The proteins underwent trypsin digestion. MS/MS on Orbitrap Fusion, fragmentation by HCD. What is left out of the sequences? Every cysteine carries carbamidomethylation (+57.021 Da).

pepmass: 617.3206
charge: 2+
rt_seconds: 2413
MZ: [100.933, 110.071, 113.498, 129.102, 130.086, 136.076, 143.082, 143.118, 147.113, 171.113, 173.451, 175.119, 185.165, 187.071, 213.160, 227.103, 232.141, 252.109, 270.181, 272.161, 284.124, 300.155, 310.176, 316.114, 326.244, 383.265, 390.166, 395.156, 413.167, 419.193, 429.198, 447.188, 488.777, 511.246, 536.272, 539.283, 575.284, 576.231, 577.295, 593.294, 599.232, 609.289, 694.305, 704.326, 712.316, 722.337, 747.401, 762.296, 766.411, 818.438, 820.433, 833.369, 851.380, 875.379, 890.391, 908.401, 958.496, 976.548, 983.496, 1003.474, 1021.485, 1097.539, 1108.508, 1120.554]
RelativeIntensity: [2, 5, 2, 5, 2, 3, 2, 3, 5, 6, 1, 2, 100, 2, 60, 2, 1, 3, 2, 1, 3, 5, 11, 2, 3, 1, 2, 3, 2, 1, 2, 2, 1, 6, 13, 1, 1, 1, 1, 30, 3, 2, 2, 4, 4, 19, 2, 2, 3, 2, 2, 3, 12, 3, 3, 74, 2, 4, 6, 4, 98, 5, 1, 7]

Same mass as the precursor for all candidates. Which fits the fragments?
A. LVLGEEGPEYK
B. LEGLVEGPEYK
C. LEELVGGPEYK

Choice A, LVLGEEGPEYK. Tally of matched b and y ions: 13 for A, 7 for B and 5 for C.

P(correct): 0.99
Assignments: 147.11: y1+, 310.18: y2+, 536.27: y4+, 593.29: y5+, 722.34: y6+, 851.38: y7+, 908.40: y8+, 1021.49: y9+, 511.25: y9++, 1120.55: y10+, 213.16: b2+, 326.24: b3+, 383.27: b4+, 129.10: y1-H2O+, 130.09: y1-NH3+, 575.28: y5-H2O+, 704.33: y6-H2O+, 833.37: y7-H2O+, 890.39: y8-H2O+, 1003.47: y9-H2O+, 185.17: a2+, 143.12: LG-CO internal, 171.11: LG internal, 187.07: GE internal, 227.10: PE internal, 270.18: VLG internal, 284.12: EGP internal, 300.16: LGE internal, 316.11: GEE internal, 390.17: PEY internal, 413.17: EEGP internal, 429.20: LGEE internal, 447.19: GPEY internal, 136.08: immonium Y